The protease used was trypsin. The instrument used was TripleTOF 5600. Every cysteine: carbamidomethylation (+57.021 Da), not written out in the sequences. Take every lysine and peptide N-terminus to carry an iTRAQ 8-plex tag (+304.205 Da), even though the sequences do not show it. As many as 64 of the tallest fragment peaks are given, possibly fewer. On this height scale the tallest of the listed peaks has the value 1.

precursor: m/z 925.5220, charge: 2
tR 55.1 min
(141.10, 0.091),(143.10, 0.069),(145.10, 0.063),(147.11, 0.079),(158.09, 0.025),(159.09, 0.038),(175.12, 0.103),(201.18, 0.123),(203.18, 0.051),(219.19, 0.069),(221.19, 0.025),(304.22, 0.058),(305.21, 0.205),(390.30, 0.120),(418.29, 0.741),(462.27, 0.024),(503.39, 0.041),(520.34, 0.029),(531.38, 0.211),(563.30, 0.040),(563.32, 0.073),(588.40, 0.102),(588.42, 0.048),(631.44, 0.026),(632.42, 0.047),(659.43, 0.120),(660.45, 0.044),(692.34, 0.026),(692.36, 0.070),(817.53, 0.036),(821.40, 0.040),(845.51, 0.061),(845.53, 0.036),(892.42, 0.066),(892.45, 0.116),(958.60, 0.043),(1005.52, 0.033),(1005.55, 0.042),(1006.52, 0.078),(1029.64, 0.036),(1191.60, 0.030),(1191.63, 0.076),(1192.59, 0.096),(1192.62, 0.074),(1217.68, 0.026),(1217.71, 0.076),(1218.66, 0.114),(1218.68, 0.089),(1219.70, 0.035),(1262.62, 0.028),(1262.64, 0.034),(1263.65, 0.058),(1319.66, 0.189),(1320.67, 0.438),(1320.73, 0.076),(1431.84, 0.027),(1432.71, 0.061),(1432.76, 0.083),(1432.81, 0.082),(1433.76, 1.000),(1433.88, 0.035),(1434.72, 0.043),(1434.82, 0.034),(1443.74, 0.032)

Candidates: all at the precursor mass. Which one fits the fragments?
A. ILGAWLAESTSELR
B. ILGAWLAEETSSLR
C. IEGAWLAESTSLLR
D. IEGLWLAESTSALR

Select B (ILGAWLAEETSSLR). Match counts for b and y ions: 16 for A, 18 for B, 3 for C and 3 for D.

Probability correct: 0.99
Ion assignments:
b1 418.29
b2 531.38
whole tag 305.21
y12 1319.66
a1 390.30
b4 659.43
y8 892.45
y1 175.12
b3 588.40
y13 1432.76
y5 563.32
y6 692.36
b5 845.51
b6 958.60
a2 503.39
y7 821.40
immonium W 159.09
b7 1029.64
y11 1262.64
y9 1005.52
y10 1191.60
a4 631.44
y1-NH3 158.09
y4 462.27